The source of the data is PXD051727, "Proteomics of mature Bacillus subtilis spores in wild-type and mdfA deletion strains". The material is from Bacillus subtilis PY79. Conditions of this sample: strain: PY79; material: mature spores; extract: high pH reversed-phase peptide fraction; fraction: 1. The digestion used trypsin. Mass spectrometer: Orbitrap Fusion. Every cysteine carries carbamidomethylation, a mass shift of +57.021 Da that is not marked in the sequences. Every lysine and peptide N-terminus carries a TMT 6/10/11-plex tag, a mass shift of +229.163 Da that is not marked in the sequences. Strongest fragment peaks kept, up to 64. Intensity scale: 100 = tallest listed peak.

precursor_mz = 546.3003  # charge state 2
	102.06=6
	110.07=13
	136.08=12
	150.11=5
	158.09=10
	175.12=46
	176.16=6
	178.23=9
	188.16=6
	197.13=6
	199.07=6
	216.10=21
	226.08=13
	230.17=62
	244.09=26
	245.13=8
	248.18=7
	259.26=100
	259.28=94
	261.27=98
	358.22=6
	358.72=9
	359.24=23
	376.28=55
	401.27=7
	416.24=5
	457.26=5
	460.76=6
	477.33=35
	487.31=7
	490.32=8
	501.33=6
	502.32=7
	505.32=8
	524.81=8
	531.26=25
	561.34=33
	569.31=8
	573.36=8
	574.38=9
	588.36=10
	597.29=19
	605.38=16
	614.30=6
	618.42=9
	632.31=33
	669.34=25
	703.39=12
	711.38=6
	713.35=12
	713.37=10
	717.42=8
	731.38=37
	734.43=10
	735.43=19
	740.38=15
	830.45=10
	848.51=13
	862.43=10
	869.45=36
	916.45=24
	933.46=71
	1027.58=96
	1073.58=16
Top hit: GEN(deam)TVVSR (prob. 99%)
Modifications: deamidation on N3; Formula: C42[13C]4H79N12[15N]O17; Calculated monoisotopic mass: 1090.5821 Da; Bond coverage: 6 of 7; Organism: Bacillus subtilis; Neutral mass: 1090.586 Da
Fragment annotation:
| m/z | ion |
|---|---|
| 230.17 | whole tag |
| 175.12 | y1 |
| 731.38 | b5 |
| 561.34 | y5 |
| 632.31 | b4 |
| 531.26 | b3 |
| 703.39 | a5 |
| 830.45 | b6 |
| 158.09 | y1-NH3 |
| 713.37 | b5-H2O |
| 245.13 | y2-NH3 |
| 102.06 | imm(E) |
| 614.30 | b4-H2O |
| 416.24 | b2 |